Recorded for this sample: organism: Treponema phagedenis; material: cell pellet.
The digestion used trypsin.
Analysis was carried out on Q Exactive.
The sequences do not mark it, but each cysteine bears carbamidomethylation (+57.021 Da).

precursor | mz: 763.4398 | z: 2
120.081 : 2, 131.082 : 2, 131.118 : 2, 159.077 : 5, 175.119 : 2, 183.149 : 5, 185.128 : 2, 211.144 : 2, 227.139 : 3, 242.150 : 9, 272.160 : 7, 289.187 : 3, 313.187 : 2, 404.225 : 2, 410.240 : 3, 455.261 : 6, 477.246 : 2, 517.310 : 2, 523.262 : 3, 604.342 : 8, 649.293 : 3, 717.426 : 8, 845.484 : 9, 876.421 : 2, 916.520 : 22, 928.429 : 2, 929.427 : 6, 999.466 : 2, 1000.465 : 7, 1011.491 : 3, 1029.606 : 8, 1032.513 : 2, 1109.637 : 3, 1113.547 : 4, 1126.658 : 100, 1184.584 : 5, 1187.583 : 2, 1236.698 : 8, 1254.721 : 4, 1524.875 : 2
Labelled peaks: y1 +R at 175.119, y3 +QT at 404.225, y4 +I at 517.310, y5 +S at 604.342, y6 +I at 717.426, y7 +Q at 845.484, y8 +A at 916.520, y9 +I at 1029.606, y10 +P at 1126.658, y11 +Q at 1254.721, b2 +SA at 159.077, b3 +L at 272.160, y10-NH3 at 1109.637, y11-H2O at 1236.698, a2 at 131.082, int PI-CO at 183.149, int AL at 185.128, int PI at 211.144, int LQ at 242.150, int ALQ at 313.187, int ALQP at 410.240
Interpretation: SALQPIAQISIQTR, probability 0.99
PTMs: none
Error: +1.7 ppm
Intensity explained: 78%
Protein: Basic membrane protein (tpn39b, A0A0B7GTT8)
Protein positions: 22-35
Measured neutral mass: 1524.865 Da
Peptide ends: one end was not made by the enzyme
Order taken from the database: S1-A2, Q12-T13